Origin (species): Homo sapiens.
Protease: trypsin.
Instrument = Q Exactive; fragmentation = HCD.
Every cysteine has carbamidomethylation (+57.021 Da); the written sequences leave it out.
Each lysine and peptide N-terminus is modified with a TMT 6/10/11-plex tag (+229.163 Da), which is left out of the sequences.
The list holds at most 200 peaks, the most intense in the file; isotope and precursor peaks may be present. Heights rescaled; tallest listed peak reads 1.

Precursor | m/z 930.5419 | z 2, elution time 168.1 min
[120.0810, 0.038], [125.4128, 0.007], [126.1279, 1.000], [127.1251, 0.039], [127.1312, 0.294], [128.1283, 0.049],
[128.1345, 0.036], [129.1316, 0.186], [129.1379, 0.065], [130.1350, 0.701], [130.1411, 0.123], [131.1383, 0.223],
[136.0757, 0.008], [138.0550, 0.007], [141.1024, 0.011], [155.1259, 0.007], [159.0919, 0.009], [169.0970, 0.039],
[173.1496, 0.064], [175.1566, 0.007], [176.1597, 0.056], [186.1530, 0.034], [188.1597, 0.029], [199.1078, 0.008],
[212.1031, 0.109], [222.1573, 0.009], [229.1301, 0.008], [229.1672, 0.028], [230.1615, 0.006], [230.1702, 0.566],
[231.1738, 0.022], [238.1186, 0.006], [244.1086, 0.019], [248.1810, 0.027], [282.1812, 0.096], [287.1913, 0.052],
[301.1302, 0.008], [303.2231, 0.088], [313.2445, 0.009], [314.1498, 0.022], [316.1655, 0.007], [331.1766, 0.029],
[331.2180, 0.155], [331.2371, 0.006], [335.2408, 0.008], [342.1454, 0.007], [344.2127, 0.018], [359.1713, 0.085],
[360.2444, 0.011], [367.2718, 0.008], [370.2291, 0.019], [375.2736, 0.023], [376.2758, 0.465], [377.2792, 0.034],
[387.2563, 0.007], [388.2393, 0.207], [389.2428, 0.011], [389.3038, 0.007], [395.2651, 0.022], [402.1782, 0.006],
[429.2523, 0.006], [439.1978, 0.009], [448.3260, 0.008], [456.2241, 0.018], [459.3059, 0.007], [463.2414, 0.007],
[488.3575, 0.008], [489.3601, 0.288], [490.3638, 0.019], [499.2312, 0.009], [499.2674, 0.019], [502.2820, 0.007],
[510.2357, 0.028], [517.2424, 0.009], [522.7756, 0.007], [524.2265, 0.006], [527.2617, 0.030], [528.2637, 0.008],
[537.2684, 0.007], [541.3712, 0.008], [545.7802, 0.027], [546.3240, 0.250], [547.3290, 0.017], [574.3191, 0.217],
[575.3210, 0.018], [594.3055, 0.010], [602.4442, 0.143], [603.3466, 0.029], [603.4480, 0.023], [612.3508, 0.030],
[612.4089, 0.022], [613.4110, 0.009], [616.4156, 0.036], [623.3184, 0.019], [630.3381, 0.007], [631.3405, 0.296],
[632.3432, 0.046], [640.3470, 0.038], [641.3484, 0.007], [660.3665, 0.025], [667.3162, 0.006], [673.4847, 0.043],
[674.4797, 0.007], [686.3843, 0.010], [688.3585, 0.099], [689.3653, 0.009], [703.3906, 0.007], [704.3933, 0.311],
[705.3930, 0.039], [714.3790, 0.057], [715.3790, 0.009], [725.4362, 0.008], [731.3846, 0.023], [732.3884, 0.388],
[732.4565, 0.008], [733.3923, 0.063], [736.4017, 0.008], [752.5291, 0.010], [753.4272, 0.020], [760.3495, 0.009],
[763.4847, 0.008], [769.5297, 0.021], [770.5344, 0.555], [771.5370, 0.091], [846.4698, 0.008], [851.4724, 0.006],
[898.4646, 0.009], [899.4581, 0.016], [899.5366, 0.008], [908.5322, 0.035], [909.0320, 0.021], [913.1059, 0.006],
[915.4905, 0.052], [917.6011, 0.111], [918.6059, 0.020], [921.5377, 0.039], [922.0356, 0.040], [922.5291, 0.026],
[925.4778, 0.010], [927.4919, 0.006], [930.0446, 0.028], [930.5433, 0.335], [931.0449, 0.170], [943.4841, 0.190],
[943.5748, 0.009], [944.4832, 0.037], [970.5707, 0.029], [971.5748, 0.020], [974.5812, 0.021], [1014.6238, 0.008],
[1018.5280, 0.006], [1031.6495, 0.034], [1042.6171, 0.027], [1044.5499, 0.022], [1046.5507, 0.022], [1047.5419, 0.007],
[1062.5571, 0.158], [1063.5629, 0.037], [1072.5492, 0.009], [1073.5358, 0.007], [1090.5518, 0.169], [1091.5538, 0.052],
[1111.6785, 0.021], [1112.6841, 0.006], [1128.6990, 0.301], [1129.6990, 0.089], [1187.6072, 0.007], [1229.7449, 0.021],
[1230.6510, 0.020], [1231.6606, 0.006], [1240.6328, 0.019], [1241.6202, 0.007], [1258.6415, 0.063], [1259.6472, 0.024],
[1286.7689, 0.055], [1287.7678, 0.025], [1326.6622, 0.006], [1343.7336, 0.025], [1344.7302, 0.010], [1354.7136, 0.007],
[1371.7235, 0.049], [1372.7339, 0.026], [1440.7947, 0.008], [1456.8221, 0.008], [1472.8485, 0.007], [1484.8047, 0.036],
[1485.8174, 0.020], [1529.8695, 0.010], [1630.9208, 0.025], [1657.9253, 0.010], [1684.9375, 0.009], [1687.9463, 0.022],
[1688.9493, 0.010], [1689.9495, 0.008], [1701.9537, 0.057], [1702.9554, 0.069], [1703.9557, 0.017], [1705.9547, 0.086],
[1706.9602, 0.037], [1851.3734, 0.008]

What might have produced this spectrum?
TGWGTPNFPALLK, firm, 99%

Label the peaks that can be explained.
120.0810 immonium F | 126.1279 reporter ion | 127.1251 reporter ion | 127.1312 reporter ion | 128.1283 reporter ion | 128.1345 reporter ion | 129.1316 reporter ion | 129.1379 reporter ion | 130.1350 reporter ion | 130.1411 reporter ion | 131.1383 reporter ion | 141.1024 PA-CO internal | 159.0919 immonium W | 169.0970 PA internal | 199.1078 TP internal | 212.1031 PN internal | 230.1702 cleaved tag | 231.1738 cleaved tag isotope | 244.1086 GW internal | 282.1812 PAL internal | 301.1302 GWG internal | 303.2231 a(1) | 316.1655 FPA internal | 331.2180 b(1) | 359.1713 PNF internal | 360.2444 a(2) | 370.2291 b(2)-H2O | 376.2758 y(1) | 377.2792 y(1) isotope | 388.2393 b(2) | 389.2428 b(2) isotope | 395.2651 PALL internal | 402.1782 GWGT internal | 429.2523 FPAL internal | 456.2241 PNFP internal | 459.3059 y(6)++ | 489.3601 y(2) | 490.3638 y(2) isotope | 527.2617 PNFPA internal | 528.2637 PNFPA internal isotope | 546.3240 a(3) | 547.3290 a(3) isotope | 574.3191 b(3) | 575.3210 b(3) isotope | 602.4442 y(3) | 603.3466 a(4) | 603.4480 y(3) isotope | 631.3405 b(4) | 632.3432 b(4) isotope | 640.3470 PNFPAL internal | 641.3484 PNFPAL internal isotope | 673.4847 y(4) | 704.3933 a(5) | 705.3930 a(5) isotope | 714.3790 b(5)-H2O | 715.3790 b(5)-H2O isotope | 732.3884 b(5) | 733.3923 b(5) isotope | 770.5344 y(5) | 771.5370 y(5) isotope | 915.4905 a(7) | 917.6011 y(6) | 918.6059 y(6) isotope | 921.5377 parent-H2O++ | 922.0356 parent-H2O++ isotope | 922.5291 parent-H2O++ 2nd isotope | 925.4778 b(7)-H2O | 930.5433 parent++ | 931.0449 parent++ isotope | 943.4841 b(7) | 944.4832 b(7) isotope | 1014.6238 y(7)-NH3 | 1031.6495 y(7) | 1062.5571 a(8) | 1063.5629 a(8) isotope | 1072.5492 b(8)-H2O | 1073.5358 b(8)-NH3 | 1090.5518 b(8) | 1091.5538 b(8) isotope | 1111.6785 y(8)-NH3 | 1112.6841 y(8)-NH3 isotope | 1128.6990 y(8) | 1129.6990 y(8) isotope | 1187.6072 b(9) | 1229.7449 y(9) | 1230.6510 a(10) | 1231.6606 a(10) isotope | 1240.6328 b(10)-H2O | 1241.6202 b(10)-NH3 | 1258.6415 b(10) | 1259.6472 b(10) isotope | 1286.7689 y(10) | 1287.7678 y(10) isotope | 1343.7336 a(11) | 1344.7302 a(11) isotope | 1371.7235 b(11) | 1372.7339 b(11) isotope | 1456.8221 a(12) | 1472.8485 y(11) | 1484.8047 b(12) | 1485.8174 b(12) isotope | 1529.8695 y(12)

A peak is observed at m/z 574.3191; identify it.
mz=574.3191; ion=b(3); description=the first 3 residues (TGW), charge 1+

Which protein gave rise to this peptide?
Tripeptidyl-peptidase 1 (TPP1, O14773), residues 546 to 558.

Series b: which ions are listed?
b1, b2, b3, b4, b5, b7, b8, b9, b10, b11 and b12.

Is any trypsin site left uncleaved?
Missed cleavages: none.